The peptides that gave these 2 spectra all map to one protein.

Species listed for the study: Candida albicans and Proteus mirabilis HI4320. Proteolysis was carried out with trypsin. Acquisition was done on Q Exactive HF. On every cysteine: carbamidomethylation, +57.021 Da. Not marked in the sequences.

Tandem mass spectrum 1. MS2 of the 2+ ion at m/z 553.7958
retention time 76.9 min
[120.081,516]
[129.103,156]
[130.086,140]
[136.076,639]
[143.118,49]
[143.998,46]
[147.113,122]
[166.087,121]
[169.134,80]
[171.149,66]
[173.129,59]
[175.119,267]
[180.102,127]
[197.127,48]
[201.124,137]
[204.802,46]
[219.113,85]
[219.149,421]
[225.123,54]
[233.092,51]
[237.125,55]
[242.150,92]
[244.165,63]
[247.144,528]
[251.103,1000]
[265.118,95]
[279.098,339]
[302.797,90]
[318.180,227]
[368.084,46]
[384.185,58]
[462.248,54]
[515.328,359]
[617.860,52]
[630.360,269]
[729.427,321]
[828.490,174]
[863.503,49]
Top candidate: DYVVDIQVR - 0.99
Ions assigned: {"175.119": "y1", "515.328": "y4", "630.360": "y5", "729.427": "y6", "828.490": "y7", "279.098": "b2", "251.103": "a2", "242.150": "int IQ", "136.076": "imm(Y)"}

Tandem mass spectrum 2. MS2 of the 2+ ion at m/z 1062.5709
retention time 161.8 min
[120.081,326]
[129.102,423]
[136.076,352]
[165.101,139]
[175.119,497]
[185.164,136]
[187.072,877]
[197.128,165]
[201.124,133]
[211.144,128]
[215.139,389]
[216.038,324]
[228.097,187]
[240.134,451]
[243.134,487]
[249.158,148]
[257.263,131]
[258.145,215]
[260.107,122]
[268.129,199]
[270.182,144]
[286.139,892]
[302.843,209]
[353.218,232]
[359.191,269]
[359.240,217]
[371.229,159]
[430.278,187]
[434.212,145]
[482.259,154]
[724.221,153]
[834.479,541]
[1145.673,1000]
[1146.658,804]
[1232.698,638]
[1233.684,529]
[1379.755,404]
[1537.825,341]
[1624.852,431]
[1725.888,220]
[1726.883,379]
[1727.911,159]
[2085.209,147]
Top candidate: EGVITSGTFSPTLGFSIALAR - 0.99
Ions assigned: {"175.119": "y1", "359.240": "y3", "430.278": "y4", "834.479": "y8", "1145.673": "y11", "1232.698": "y12", "1379.755": "y13", "1537.825": "y15", "1624.852": "y16", "1725.888": "y17", "187.072": "b2", "286.139": "b3", "268.129": "b3-H2O", "482.259": "b5-H2O", "258.145": "a3", "197.128": "int IT-H2O", "201.124": "int SI", "215.139": "int IT", "270.182": "int GVI", "359.191": "int ITSG", "371.229": "int GVIT", "120.081": "imm(F)", "1726.883": "y17 isotope"}

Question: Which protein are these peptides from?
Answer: Aminomethyltransferase (gcvT, B4F0N9, Proteus mirabilis).

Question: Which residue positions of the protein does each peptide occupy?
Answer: DYVVDIQVR (131-139), EGVITSGTFSPTLGFSIALAR (309-329).

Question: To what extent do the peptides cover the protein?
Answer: 30 of 364 residues, which is 8%.